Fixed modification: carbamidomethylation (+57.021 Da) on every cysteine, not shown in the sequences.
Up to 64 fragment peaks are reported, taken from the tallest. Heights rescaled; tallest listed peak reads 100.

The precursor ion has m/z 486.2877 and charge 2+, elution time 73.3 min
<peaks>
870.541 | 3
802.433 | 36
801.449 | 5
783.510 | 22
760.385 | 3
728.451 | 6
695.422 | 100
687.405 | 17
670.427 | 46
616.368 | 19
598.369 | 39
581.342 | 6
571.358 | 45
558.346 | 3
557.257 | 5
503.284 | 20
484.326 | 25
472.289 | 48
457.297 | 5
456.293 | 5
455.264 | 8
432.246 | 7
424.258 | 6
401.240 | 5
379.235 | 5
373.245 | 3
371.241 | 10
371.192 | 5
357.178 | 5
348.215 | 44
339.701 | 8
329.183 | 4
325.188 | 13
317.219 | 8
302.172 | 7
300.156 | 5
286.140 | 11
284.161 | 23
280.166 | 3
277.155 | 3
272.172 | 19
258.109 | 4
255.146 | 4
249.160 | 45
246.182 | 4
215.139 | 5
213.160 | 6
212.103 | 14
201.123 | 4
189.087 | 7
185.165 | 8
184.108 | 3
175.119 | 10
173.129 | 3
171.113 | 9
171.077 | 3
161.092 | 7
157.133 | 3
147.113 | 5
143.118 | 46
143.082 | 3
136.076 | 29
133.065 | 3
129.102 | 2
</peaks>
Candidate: YIPNLVPR
Certainty: 0.99
Elemental formula: C46H74N12O11; Monoisotopic mass: 970.5600 Da; Backbone bonds with an ion: 6 of 7; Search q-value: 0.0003; Source protein: Probable fatty acid synthase Fas (Fatty acid synthetase) (fas, P95029); Taxon: Mycobacterium tuberculosis; Observed mass: 970.561 Da; Residues whose order the peaks leave open: Y1-I2
Peak assignments: 175.119: y_1 | 272.172: y_2 | 371.241: y_3 | 484.326: y_4 | 598.369: y_5 | 695.422: y_6 | 348.215: y_6²⁺ | 277.155: b_2 | 255.146: y_2-NH3 | 581.342: y_5-NH3 | 339.701: y_6-NH3²⁺ | 249.160: a_2 | 325.188: int(IPN) | 424.258: int(PNLV) | 136.076: Y immonium
Looks chimeric with: GLNALADAVK, charge 2, m/z 486.28; its peaks: 147.113: y_1 | 171.113: b_2 | 246.182: y_2 | 317.219: y_3 | 432.246: y_4 | 503.284: y_5 | 616.368: y_6 | 687.405: y_7 | 801.449: y_8

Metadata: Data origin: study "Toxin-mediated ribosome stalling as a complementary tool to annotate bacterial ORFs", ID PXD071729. Sampled organism(s): Mycobacterium tuberculosis H37Rv. Digested with trypsin. Instrument used: Orbitrap Eclipse.